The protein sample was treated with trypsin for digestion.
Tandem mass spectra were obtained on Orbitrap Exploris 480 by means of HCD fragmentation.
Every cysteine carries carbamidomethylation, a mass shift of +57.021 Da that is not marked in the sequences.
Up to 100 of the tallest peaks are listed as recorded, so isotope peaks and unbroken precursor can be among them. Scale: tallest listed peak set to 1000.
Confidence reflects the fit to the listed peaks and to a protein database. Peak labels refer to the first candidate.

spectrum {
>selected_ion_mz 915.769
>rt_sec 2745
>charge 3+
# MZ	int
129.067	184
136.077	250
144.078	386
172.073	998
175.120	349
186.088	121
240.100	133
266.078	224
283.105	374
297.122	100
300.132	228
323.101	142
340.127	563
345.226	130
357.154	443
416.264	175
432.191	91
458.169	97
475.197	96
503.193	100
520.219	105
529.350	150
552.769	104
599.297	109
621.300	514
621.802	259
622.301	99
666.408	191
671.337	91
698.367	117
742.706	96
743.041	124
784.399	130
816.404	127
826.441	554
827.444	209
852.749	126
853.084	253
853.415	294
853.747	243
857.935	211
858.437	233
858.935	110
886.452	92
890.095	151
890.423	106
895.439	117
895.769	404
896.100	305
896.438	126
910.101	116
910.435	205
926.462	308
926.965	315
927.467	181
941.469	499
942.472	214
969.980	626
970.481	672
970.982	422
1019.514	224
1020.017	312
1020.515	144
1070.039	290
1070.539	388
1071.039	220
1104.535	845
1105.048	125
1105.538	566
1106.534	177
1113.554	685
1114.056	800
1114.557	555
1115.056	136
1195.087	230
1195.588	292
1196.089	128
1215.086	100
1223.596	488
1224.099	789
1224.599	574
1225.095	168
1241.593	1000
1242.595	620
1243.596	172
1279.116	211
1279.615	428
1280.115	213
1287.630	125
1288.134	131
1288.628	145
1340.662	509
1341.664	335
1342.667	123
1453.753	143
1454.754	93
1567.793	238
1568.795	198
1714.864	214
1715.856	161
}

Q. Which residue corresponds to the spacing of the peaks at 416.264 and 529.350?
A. A residue mass of 113.084, that of leucine or isoleucine (L/I), matches the observed gap of 113.086.

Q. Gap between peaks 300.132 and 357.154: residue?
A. The spacing of 57.022 matches glycine (G), whose residue mass is 57.021.

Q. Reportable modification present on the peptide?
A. Yes, this peptide has carbamylation on the N-terminus.

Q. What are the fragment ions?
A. y1 = 175.120, y3 = 345.226, y4 = 416.264, y5 = 529.350, y6 = 666.408, y7 = 826.441, y8 = 941.469, y9 = 1104.535, y9^2 = 552.769, y10 = 1241.593, y10^2 = 621.300, y11 = 1340.662, y12 = 1453.753, y13 = 1567.793, y13^2 = 784.399, y14 = 1714.864, y14^2 = 857.935, y15^2 = 926.462, y16^2 = 969.980, y17^2 = 1019.514, y18^2 = 1070.039, y19^2 = 1113.554, y20^2 = 1195.087, y21^2 = 1223.596, y22^2 = 1287.630, b1 = 172.073, b2 = 300.132, b3 = 357.154, b4 = 520.219, y21-17^2 = 1215.086, y22-17^2 = 1279.116, b2-17 = 283.105, b3-17 = 340.127, b4-17 = 503.193, a1 = 144.078, parent-17^3 = 910.101, internal-QG = 186.088, Y immonium = 136.077, y10^2 isotope = 621.802, y10^2 2nd isotope = 622.301, y7 isotope = 827.444, y14^2 isotope = 858.437, y14^2 2nd isotope = 858.935, parent-17^3 isotope = 910.435, y15^2 isotope = 926.965, y15^2 2nd isotope = 927.467, y8 isotope = 942.472, y16^2 isotope = 970.481, y16^2 2nd isotope = 970.982, y17^2 isotope = 1020.017, y17^2 2nd isotope = 1020.515, y18^2 isotope = 1070.539, y18^2 2nd isotope = 1071.039, y9 isotope = 1105.538, y9 2nd isotope = 1106.534, y19^2 isotope = 1114.056, y19^2 2nd isotope = 1114.557, y19^2 3rd isotope = 1115.056, y20^2 isotope = 1195.588, y20^2 2nd isotope = 1196.089, y21^2 isotope = 1224.099, y21^2 2nd isotope = 1224.599, y21^2 3rd isotope = 1225.095, y10 isotope = 1242.595, y10 2nd isotope = 1243.596, y22-17^2 isotope = 1279.615, y22-17^2 2nd isotope = 1280.115, y22^2 isotope = 1288.134, y22^2 2nd isotope = 1288.628, y11 isotope = 1341.664, y11 2nd isotope = 1342.667, y12 isotope = 1454.754, y13 isotope = 1568.795, y14 isotope = 1715.856

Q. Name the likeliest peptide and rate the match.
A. [+43.0058]-QQGYSTVSHFNIVHYDCHLAAVR - 0.85; or something unlisted - 0.15

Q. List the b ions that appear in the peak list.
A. b1, b2, b3 and b4.

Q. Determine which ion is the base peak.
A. Assignment for m/z 1241.593: y10, i.e. the last 10 residues (HYDCHLAAVR), charge 1+.